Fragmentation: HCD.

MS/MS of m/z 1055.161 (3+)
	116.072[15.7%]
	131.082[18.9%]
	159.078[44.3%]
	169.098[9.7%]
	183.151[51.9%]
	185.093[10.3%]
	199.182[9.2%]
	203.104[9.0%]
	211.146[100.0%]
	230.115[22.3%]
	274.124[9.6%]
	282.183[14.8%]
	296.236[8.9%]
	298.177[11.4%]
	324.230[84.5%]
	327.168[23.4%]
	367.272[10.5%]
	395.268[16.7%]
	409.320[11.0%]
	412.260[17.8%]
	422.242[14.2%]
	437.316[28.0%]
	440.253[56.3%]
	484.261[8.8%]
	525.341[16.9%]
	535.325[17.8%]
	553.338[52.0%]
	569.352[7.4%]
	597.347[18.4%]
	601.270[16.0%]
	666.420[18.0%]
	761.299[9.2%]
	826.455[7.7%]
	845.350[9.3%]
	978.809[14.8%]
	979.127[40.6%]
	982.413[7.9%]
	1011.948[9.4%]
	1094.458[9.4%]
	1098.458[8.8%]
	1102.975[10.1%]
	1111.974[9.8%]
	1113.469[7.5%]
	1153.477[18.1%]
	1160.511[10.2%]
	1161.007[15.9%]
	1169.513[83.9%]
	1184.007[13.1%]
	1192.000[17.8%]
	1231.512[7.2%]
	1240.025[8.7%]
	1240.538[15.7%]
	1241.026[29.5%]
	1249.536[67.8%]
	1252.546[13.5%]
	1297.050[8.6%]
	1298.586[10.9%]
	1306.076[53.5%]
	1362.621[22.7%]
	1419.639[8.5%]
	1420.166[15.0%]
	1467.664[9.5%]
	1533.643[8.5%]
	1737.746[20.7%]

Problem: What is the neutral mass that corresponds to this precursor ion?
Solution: Using (m/z − 1.00728) × 3, the mass is 3162.461 Da.

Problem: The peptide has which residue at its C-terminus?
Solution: That is proline (P).

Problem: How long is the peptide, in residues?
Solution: 31 residues in total.

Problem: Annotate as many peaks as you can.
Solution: 116.072 y1, 131.082 a2, 159.078 b2, 169.098 int(AP), 183.151 int(PL-CO), 185.093 y2-H2O, 203.104 y2, 211.146 int(PL), 230.115 b3, 274.124 int(IC(+57.02)), 282.183 int(APL), 324.230 int(PLI), 327.168 b4, 395.268 int(APLI), 412.260 a5, 422.242 b5-H2O, 437.316 int(PLII), 440.253 b5, 484.261 int(IIC(+57.02)P), 525.341 a6, 535.325 b6-H2O, 553.338 b6, 597.347 int(PLIIC(+57.02)), 601.270 int(PMSGID), 666.420 b7, 826.455 b8, 845.350 y8, 982.413 y9, 1011.948 y20++, 1111.974 y22-H2O++, 1153.477 y11, 1160.511 y23-H2O++, 1161.007 y23-NH3++, 1169.513 y23++, 1241.026 y24-NH3++, 1249.536 y24++, 1252.546 y12, 1297.050 y25-H2O++, 1306.076 y25++, 1362.621 y26++, 1737.746 y17

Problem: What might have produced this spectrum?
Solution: SAAPLIIC(+57.02)PMSGIDGFSGHVGNHGHSMETSP (confidence 0.99)

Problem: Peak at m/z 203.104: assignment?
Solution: The signal at m/z 203.104 is annotated y2: the last 2 residues (SP), charge 1+.